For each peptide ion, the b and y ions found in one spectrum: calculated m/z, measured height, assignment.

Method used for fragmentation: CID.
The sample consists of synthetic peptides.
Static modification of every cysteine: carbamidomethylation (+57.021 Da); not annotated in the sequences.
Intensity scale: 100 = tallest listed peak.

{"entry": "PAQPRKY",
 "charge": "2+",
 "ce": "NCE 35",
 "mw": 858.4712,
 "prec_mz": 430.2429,
 "masses": [169.10,182.08,297.16,310.18,339.71,346.20,381.72,394.21,466.28,550.31,563.33,678.40,691.39,762.43],
 "heights": [18,3,39,3,33,7,31,1,1,3,100,3,42,16],
 "ann": ["b2","y1","b3","y2","b6^2+","y5^2+","y6^2+","b4","y3","b5","y4","b6","y5","y6"]}

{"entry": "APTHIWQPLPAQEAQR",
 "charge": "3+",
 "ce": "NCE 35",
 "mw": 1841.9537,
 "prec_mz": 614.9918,
 "masses": [374.21,400.21,417.72,466.24,503.26,505.27,522.78,569.30,571.31,606.83,631.32,670.86,702.35,706.37,735.38,770.90,799.41,834.43,834.93,1009.54,1044.56],
 "heights": [2,40,5,16,3,11,96,2,4,8,3,4,2,1,3,2,100,9,5,2,14],
 "ann": ["y3","y7^2+","b7^2+","b8^2+","y4","y9^2+","b9^2+","y10^2+","b10^2+","b11^2+","y5","b12^2+","y6","b6","b13^2+","b14^2+","y7","b7","b15^2+","y9","b9"]}

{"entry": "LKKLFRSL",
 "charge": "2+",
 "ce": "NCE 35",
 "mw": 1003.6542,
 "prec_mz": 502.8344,
 "masses": [219.13,242.19,261.66,315.72,370.28,375.24,382.24,393.77,437.29,446.29,483.37,522.30,630.43,635.39,763.48,786.53,873.57,891.58],
 "heights": [2,28,2,4,8,5,23,7,20,43,12,28,3,52,100,2,3,1],
 "ann": ["y2","b2","y4^2+","b5^2+","b3","y3","y6^2+","b6^2+","b7^2+","y7^2+","b4","y4","b5","y5","y6","b6","b7","y7"]}

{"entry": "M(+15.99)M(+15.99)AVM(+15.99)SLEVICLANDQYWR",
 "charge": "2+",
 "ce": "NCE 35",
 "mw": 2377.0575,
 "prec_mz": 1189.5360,
 "masses": [361.20,366.12,465.18,524.26,612.22,613.27,652.32,699.25,767.35,812.34,881.39,883.93,941.38,952.43,957.45,1006.98,1040.45,1042.50,1065.51,1116.02,1153.53,1225.54,1313.56,1338.63,1426.64,1437.69,1497.68,1566.74,1611.72,1679.82,1726.75,1766.85,1854.81,1913.89],
 "heights": [3,2,4,4,4,2,12,4,13,7,47,3,12,47,6,3,19,8,25,6,52,100,11,51,12,38,19,37,2,6,4,14,4,17],
 "ann": ["y2","b3","b4","y3","b5","y9^2+","y4","b6","y5","b7","y6","y14^2+","b8","y7","y15^2+","y16^2+","b9","y17^2+","y8","y18^2+","b10","y9","b11","y10","b12","y11","b13","y12","b14","y13","b15","y14","b16","y15"]}

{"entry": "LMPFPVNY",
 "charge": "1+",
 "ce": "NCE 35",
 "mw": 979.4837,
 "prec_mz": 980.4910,
 "masses": [296.12,492.25,639.31,685.37,736.37,799.42,867.41],
 "heights": [1,32,1,4,100,6,1],
 "ann": ["y2","y4","y5","b6","y6","b7","y7"]}

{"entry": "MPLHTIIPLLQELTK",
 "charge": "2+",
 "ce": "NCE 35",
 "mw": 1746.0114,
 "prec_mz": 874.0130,
 "masses": [342.18,361.24,452.26,479.24,490.29,580.29,618.35,629.37,693.38,703.42,731.43,759.97,800.96,806.46,808.49,844.51,941.57,1016.60,1054.65,1129.68,1167.73,1257.74,1268.78,1386.78,1405.84,1499.87,1518.93,1600.91],
 "heights": [3,3,1,13,4,10,4,1,22,54,8,6,4,44,13,4,100,4,68,6,49,4,58,3,9,4,3,1],
 "ann": ["b3","y3","b8^2+","b4","y4","b5","y5","b11^2+","b6","y12^2+","y6","y13^2+","b14^2+","b7","y14^2+","y7","y8","b9","y9","b10","y10","b11","y11","b12","y12","b13","y13","b14"]}

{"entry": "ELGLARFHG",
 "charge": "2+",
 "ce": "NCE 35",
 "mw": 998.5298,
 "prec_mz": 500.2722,
 "masses": [213.10,243.13,258.64,294.16,300.16,350.70,360.17,379.21,394.23,413.24,435.75,462.76,484.28,516.27,587.30,640.38,700.39,757.41,787.45],
 "heights": [23,15,2,3,13,6,8,81,2,17,64,100,17,18,74,14,15,97,27],
 "ann": ["y2","b2","y4^2+","y5^2+","b3","y6^2+","y3","y7^2+","b7^2+","b4","y8^2+","b8^2+","b5","y4","y5","b6","y6","y7","b7"]}